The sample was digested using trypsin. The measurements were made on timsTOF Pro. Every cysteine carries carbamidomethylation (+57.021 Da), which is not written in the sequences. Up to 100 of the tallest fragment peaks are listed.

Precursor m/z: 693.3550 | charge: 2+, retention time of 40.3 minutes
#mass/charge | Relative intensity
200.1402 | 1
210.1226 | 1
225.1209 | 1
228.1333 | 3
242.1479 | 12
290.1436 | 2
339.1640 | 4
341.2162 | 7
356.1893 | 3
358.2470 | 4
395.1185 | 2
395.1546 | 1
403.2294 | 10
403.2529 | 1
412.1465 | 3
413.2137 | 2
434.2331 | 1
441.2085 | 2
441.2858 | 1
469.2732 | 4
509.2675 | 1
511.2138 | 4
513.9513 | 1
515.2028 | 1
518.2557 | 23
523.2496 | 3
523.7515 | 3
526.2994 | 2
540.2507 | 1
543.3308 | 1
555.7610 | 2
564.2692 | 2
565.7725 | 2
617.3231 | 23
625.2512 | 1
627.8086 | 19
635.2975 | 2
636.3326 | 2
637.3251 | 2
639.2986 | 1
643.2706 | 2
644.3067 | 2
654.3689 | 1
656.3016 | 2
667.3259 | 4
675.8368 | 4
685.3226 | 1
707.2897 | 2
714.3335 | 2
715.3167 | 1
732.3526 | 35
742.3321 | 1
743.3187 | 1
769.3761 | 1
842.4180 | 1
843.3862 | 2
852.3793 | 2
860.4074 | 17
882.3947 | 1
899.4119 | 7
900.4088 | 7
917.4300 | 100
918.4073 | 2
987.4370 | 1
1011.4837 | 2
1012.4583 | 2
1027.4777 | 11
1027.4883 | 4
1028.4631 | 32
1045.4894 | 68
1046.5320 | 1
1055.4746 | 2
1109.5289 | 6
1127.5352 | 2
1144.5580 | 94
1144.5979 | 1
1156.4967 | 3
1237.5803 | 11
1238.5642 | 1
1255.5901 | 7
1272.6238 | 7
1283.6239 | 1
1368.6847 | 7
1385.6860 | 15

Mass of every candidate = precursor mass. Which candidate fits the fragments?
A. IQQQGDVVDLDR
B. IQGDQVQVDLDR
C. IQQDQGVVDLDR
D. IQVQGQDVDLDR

Answer: D (IQVQGQDVDLDR).

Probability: 99%
Explained peaks:
int(QV-28) 200.1402
b2-17 225.1209
int(QV) 228.1333
b2 242.1479
y2 290.1436
b3 341.2162
int(QVQ) 356.1893
y3 403.2294
int(QVQG) 413.2137
b4 469.2732
b5-17 509.2675
y4 518.2557
y9^2 523.2496
y9^2+i 523.7515
b5 526.2994
y10-17^2 564.2692
y5 617.3231
y11-18^2 627.8086
b6-17 637.3251
b6 654.3689
y6-18 714.3335
y6-17 715.3167
y6 732.3526
b7 769.3761
y7-17 843.3862
y7 860.4074
y8-18 899.4119
y8-17 900.4088
y8 917.4300
y9-18 1027.4777
y9-17 1028.4631
y9 1045.4894
y10-17 1127.5352
y10 1144.5580
y11-17 1255.5901
y11 1272.6238